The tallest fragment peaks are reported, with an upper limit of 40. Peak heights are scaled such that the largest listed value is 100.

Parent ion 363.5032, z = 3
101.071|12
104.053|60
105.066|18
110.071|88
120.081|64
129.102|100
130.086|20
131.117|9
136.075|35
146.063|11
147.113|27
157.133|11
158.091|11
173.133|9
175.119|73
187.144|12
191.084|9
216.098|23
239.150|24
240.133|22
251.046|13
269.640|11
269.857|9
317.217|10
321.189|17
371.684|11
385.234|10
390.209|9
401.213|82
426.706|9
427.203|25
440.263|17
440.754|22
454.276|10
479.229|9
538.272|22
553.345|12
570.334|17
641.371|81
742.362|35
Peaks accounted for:
y1 +R: 175.119
y3 +PE: 401.213
y4 +H: 538.272
y4 2+: 269.640
y6 +GF: 742.362
y6 2+: 371.684
y8 2+ +SQ: 479.229
y1-NH3: 158.091
y7-H2O 2+: 426.706
y7-NH3 2+: 427.203
a2: 191.084
int. SQ: 216.098
imm Q: 101.071
imm M: 104.053
imm H: 110.071
imm F: 120.081
First choice: MSQGFHPER
Reliability: confident
Modified residues: none
Theoretical neutral mass: 1087.4869 Da
Mass error: +0.8 ppm
Bond coverage: 5 of 8
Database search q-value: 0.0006
Precursor neutral mass: 1087.488 Da

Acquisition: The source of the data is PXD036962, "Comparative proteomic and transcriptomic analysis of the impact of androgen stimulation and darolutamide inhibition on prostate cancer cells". This one is from Homo sapiens. Sample conditions: strain: VCaP; material: prostate cancer cell line. Proteins were digested with trypsin. Fragmentation: HCD; instrument: Q Exactive Plus.